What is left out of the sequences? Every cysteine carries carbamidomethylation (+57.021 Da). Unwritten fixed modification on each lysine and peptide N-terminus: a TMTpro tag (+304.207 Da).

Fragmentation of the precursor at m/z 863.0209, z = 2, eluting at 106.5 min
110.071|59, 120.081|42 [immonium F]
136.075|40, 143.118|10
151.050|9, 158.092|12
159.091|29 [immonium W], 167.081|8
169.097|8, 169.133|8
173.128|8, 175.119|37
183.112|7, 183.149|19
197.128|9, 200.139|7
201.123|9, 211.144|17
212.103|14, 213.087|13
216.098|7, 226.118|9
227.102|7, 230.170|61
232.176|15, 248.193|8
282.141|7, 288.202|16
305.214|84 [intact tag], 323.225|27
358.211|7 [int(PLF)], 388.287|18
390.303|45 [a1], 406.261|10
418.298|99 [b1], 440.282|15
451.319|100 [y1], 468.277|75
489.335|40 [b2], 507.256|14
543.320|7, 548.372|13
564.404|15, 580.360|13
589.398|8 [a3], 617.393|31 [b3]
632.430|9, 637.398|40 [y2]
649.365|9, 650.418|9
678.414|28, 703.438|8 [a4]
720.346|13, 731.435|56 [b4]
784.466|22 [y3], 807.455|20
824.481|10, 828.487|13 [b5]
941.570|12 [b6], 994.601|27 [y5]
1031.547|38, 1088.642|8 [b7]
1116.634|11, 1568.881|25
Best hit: LAQNPLFWK
Confidence: confident
Next best: none
Mods: only the fixed ones
Molecular formula: C71[13C]14H131N15[15N]4O18
Calculated monoisotopic mass: 1724.0271 Da
Precursor error: +0.1 ppm
Backbone bonds with an ion: 8 of 8
Protein's organism: Mus musculus
Order taken from the database: none

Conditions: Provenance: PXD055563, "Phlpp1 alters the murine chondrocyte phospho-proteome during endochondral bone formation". Sample source (organism): Mus musculus. Conditions of this sample: material: chondrocytes; extract: total protein (unenriched); fraction: 01. Protein cleavage by trypsin. The mass spectrometer used for acquisition was Orbitrap Fusion Lumos.